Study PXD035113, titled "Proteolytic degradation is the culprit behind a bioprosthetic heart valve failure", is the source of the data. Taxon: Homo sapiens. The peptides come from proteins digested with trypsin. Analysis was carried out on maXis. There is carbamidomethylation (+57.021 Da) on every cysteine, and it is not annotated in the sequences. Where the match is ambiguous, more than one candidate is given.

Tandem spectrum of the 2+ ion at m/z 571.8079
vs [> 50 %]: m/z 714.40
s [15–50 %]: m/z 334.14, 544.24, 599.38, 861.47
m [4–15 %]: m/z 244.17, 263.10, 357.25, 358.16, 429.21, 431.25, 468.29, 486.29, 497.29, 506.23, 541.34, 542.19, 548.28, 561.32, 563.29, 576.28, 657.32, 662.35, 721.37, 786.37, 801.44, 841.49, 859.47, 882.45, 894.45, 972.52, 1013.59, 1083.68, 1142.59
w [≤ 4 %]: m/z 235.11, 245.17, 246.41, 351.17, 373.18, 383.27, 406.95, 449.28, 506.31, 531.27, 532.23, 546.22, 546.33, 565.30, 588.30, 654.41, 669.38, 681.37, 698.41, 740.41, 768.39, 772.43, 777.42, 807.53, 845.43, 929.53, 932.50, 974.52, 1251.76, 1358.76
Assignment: (pyro)-EVAFDLEIPK
How sure: 75%
Precursor neutral mass: 1141.601 Da
Annotation:
* 235.11 = internal FD-CO
* 244.17 = y2
* 263.10 = internal FD
* 357.25 = y3
* 358.16 = internal DLE
* 429.21 = b4
* 468.29 = y4-H2O
* 486.29 = y4
* 544.24 = b5
* 563.29 = prec-NH3++
* 599.38 = y5
* 657.32 = b6
* 714.40 = y6
* 786.37 = b7
* 861.47 = y7
* 932.50 = y8